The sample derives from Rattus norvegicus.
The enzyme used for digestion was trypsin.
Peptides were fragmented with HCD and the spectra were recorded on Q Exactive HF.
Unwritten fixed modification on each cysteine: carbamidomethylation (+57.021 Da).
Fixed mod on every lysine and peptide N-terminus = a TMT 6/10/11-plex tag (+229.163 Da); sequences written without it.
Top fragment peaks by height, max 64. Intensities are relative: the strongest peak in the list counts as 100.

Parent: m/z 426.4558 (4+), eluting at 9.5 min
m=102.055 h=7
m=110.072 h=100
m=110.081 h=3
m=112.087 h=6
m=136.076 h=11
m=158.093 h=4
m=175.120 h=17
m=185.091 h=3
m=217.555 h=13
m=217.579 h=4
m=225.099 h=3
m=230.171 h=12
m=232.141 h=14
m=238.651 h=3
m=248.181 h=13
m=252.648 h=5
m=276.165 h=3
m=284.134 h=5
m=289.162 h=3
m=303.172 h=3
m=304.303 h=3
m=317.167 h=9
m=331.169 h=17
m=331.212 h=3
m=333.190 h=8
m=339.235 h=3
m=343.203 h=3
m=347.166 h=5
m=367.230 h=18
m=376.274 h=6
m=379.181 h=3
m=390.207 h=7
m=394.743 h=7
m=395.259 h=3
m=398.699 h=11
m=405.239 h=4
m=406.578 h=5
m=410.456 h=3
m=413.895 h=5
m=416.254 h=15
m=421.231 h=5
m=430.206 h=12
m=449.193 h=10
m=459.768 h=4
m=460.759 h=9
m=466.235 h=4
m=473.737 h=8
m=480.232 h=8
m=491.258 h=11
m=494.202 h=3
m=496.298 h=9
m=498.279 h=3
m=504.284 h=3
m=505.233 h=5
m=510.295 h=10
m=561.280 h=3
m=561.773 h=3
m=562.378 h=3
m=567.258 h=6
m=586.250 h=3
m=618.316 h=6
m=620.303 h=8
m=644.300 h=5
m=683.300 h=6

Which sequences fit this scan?
HHEYYLHM(+15.99)DGR
Chance of being right: 99%

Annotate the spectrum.
  110.07 imm H
  367.23 b(1)
  175.12 y(1)
  232.14 y(2)
  230.17 cleaved tag
  430.21 y(4)-CH4SO
  398.70 b(4)²⁺
  136.08 imm Y
  317.17 b(3)²⁺
  480.23 b(5)²⁺
  102.06 imm E
  112.09 imm R-NH3
  252.65 b(2)²⁺
  347.17 y(3)
  158.09 y(1)-NH3
  339.24 a(1)
  410.46 precursor-CH4SO⁴⁺
  504.28 b(2)
  494.20 y(4)